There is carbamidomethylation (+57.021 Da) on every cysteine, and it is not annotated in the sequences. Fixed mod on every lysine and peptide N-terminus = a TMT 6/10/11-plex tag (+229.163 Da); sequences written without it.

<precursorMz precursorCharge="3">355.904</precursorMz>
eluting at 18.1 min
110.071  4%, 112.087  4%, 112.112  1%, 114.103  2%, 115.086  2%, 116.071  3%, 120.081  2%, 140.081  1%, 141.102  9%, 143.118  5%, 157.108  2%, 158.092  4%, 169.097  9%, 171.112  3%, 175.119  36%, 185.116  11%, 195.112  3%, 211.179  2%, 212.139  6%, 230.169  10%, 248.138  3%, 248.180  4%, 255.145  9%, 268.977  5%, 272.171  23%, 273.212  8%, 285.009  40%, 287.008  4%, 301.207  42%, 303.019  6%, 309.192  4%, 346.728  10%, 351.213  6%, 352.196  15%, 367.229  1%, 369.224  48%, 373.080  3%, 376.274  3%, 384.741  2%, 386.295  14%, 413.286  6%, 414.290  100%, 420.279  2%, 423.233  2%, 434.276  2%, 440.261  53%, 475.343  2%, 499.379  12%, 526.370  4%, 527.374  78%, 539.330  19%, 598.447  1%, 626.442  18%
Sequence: ALIVAPPR
Conf.: 0.99
Competing matches: -
Modified residues: only the fixed ones | Monoisotopic mass: 1064.6909 Da | Intensity explained: 81% | Bond coverage: 7 of 7 | Source protein: Transcription termination factor Rho (rho, A0A222ES35) | Position in protein: 177-184 | Measured neutral mass: 1064.690 Da | Residues the ladder does not order: none
Assignments: y1 (175.119), y2 (272.171), y3 (369.224), y3++ (185.116), y4 (440.261), y5 (539.330), b1 (301.207), b2 (414.290), b3 (527.374), b4 (626.442), y1-H2O (157.108), y1-NH3 (158.092), y2-NH3 (255.145), y3-H2O (351.213), y3-NH3 (352.196), y4-NH3 (423.233), a1 (273.212), a2 (386.295), a3 (499.379), a4 (598.447), int. AP-CO (141.102), int. VA-CO (143.118), int. AP (169.097), int. VA (171.112), int. PP (195.112), imm R-NH3 (112.087), intact tag (230.169)

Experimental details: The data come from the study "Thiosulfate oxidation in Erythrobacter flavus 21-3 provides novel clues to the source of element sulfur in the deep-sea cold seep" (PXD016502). The sample material stems from Qipengyuania flava. The study asks how the cold-seep bacterium Erythrobacter flavus 21-3, which lacks the Sox complex, oxidises thiosulfate and makes zero-valent sulfur. TMT proteomics compared cells grown in 2216E medium with or without 40 mM thiosulfate, harvested at 18 h and 36 h, in three biological replicates. Candidate genes were then tested with knockout mutants. Cells lysed in 8 M urea with sonication, reduced, alkylated and digested with trypsin; TMT labelled; high-pH reversed-phase fractionation into 18 fractions; nanoLC-MS/MS on a Q Exactive Plus with an EASY-nLC 1000. Sample conditions: strain: 21-3; genome: CP032228; material: cells; genotype: wild type; medium: 2216E marine broth in artificial seawater. Digestion was done with trypsin. Mass spectrometer: Q Exactive Plus. Fragmentation method: HCD.